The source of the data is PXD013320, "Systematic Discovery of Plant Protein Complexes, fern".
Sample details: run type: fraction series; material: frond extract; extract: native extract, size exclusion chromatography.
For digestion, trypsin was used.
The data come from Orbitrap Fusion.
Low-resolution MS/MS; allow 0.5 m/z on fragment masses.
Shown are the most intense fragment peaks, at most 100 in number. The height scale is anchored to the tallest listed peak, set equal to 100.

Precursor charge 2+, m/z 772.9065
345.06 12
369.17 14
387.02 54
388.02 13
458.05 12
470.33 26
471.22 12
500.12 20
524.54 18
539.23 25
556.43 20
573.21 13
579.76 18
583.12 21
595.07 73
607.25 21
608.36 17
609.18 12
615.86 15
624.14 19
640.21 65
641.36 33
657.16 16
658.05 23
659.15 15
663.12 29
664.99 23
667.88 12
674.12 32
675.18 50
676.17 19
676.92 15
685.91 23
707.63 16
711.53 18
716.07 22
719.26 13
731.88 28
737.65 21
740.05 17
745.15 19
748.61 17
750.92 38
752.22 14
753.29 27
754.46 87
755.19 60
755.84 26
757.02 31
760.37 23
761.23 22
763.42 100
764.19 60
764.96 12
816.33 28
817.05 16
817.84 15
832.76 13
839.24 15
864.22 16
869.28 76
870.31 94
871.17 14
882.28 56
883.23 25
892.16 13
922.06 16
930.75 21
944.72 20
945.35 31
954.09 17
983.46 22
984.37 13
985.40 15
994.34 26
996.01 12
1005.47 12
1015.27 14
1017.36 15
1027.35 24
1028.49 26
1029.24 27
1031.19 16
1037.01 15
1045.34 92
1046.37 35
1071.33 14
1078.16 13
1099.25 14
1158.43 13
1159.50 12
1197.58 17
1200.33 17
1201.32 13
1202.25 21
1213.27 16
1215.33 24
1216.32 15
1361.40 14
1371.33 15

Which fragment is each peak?
y3 = 345.06; y5 = 583.12; y6 = 640.21; y7 = 753.29; y8 = 882.28; y9 = 1045.34; y10 = 1158.43; y10^2 = 579.76; b4 = 387.02; b5 = 500.12; b6 = 663.12; y9-H2O = 1027.35; precursor-H2O^2 = 763.42; b4 M+1 = 388.02; y6 M+1 = 641.36; y8 M+1 = 883.23; y9 M+1 = 1046.37; y10 M+1 = 1159.50

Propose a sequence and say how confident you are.
* [Acetyl]-SSLGLYELGHTGLR - 0.99

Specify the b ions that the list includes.
b4, b5 and b6.

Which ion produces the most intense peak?
Ion precursor-H2O^2 is the peak at m/z 763.42: the whole peptide after loss of water.

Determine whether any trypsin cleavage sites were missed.
No, none.